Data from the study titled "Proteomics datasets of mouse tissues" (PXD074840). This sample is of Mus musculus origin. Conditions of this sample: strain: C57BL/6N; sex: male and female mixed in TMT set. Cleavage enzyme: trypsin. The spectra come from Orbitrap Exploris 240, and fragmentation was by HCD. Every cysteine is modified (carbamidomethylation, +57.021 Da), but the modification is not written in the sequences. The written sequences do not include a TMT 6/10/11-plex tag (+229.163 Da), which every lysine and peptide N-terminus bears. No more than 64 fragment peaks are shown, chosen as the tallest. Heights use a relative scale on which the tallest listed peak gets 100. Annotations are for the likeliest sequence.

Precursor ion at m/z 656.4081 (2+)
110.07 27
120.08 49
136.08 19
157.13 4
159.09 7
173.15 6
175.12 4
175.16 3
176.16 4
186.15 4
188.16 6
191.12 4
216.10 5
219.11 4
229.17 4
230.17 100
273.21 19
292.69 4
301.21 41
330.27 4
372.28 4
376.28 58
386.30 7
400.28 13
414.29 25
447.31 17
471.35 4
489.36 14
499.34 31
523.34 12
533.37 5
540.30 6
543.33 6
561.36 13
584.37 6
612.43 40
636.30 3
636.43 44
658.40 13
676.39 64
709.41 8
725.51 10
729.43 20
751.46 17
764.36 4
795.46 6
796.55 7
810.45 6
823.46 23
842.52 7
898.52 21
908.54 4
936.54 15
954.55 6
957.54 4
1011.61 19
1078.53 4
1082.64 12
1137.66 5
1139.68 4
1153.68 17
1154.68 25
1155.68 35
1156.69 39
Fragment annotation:
376.28: y1
489.36: y2
636.43: y3
751.46: y4
898.52: y5
1011.61: y6
301.21: b1
414.29: b2
561.36: b3
676.39: b4
823.46: b5
936.54: b6
471.35: y2-H2O
273.21: a1
386.30: a2
533.37: a3
795.46: a5
908.54: a6
120.08: Imm-F
230.17: whole tag
Peptide call: ALFDFLK
Certainty: 0.99
Not ruled out: -
Modified residues: only the fixed ones
Calculated mass: 1310.8004 Da
Intensity explained: 54%
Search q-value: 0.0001
Neutral mass: 1310.802 Da